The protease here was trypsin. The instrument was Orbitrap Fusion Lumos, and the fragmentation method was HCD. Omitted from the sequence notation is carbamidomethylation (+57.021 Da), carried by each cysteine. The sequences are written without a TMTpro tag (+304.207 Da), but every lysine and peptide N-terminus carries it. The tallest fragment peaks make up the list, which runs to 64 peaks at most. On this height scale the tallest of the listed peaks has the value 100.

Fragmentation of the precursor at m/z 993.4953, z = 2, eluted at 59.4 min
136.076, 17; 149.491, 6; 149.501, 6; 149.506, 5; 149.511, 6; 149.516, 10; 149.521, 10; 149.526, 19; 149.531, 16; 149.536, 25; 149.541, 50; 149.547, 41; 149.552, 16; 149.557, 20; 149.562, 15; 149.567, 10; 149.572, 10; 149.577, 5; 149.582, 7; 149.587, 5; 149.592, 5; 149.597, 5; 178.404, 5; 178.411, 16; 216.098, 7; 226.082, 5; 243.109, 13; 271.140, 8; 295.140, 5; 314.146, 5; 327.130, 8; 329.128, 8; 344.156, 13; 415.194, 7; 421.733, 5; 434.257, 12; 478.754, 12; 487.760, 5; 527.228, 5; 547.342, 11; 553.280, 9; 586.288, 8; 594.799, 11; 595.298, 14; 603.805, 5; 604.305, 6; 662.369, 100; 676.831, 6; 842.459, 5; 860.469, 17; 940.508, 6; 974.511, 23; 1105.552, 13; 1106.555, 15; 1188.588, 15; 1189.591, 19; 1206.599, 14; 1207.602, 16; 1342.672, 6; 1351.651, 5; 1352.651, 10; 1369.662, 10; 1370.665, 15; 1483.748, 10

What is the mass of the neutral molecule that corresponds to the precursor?
Mass (neutral) 1984.976 Da, computed as (m/z − 1.00728) × 2.

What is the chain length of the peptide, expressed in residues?
Its length is 15 residues.

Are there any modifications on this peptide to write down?
Nope.

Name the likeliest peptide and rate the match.
1) ELDPTNMTYITNQAA (secure, 99%)

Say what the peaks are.
136.076 [Y immonium], 271.140 [y3-H2O], 314.146 [int. NQA], 344.156 [int. TNQ], 415.194 [int. TNQA], 434.257 [b1], 547.342 [b2], 662.369 [b3], 842.459 [b5-H2O], 860.469 [b5], 974.511 [b6], 1105.552 [b7], 1106.555 [b7 isotope], 1188.588 [b8-H2O], 1189.591 [b8-H2O isotope], 1206.599 [b8], 1207.602 [b8 isotope], 1351.651 [b9-H2O], 1369.662 [b9], 1370.665 [b9 isotope]

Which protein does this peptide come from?
Stress-induced-phosphoprotein 1 (STIP1, P31948), residues 253 to 267.

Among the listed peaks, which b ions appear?
b1, b2, b3, b5, b6, b7, b8 and b9.